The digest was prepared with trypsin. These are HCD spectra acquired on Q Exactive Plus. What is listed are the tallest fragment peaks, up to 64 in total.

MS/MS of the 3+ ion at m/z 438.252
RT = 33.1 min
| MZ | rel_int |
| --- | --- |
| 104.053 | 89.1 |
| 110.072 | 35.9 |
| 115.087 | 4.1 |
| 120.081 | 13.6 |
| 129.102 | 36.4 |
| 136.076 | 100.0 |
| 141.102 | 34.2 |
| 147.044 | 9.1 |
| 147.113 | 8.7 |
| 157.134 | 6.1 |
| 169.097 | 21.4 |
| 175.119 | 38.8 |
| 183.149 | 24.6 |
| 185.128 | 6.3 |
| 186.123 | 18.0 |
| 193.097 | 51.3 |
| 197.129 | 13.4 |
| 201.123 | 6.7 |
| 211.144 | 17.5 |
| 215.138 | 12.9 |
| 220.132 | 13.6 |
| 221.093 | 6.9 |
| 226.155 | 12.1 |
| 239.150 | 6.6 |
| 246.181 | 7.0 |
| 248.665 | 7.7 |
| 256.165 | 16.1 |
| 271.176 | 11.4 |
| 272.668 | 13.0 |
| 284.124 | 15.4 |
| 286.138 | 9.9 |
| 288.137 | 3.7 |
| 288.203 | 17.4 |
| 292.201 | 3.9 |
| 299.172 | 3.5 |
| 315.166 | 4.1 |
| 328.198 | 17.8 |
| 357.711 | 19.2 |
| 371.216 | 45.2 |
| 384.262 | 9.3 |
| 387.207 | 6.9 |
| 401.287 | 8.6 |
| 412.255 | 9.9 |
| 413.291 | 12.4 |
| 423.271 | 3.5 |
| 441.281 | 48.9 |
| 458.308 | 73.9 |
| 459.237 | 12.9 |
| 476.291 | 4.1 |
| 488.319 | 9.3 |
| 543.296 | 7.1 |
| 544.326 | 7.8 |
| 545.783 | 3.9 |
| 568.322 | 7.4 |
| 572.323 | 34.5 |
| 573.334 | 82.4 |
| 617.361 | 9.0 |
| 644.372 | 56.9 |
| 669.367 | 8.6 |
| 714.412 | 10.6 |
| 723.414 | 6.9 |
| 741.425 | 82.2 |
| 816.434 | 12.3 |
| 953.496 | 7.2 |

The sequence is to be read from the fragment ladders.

The 3+ precursor ion, m/z 438.252, has neutral mass 1311.734 Da.

Stepping through the y ions from the C-terminus, beginning from water plus a proton (19.018):
y1 175.119: +156.101 = R
y2 288.203: +113.084 = L/I
y3 401.287: +113.084 = L/I
y4 458.308: +57.021 = G
y5 573.334: +115.026 = D
y6 644.372: +71.038 = A
y7 741.425: +97.053 = P
Subtract the last y ion from the whole peptide (MH+): 571.32 = an unassigned stretch

b-ion series, N-terminus onward, starting at 1.007 (a proton):
b2 186.123: +185.116 = possibly G + K
b4 328.198: +142.075 = maybe A + A
b5 441.281: +113.083 = L/I
b6 572.323: +131.042 = M

From these steps alone: [185.116][142.075]LMPADGLLR. Each L may be isoleucine.

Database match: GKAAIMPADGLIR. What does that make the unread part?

185.116 Da is GK, whose residues add up to 185.116.
142.075 Da is AA, whose residues add up to 142.074.
Calculated mass 1311.733 Da; observed 1311.734 Da.

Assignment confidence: near certain, 99%
Assignments:
ion	m/z
imm(M)	104.053
y5	573.334
y7	741.425
y4	458.308
y6	644.372
b5	441.281
y7^2	371.216
y1	175.119
b6	572.323
b2-NH3	169.097
b2	186.123
b4	328.198
y2	288.203
int(AAI)	256.165
int(PAD)	284.124
b3-H2O^2	120.081
y2-NH3	271.176
int(DGL)	286.138
y3-NH3	384.262
y3	401.287
a6	544.326
int(AAIM)	387.207
y7-H2O	723.414
b3-H2O	239.150
int(AI)	185.128
int(AI-CO)	157.134
b5-H2O	423.271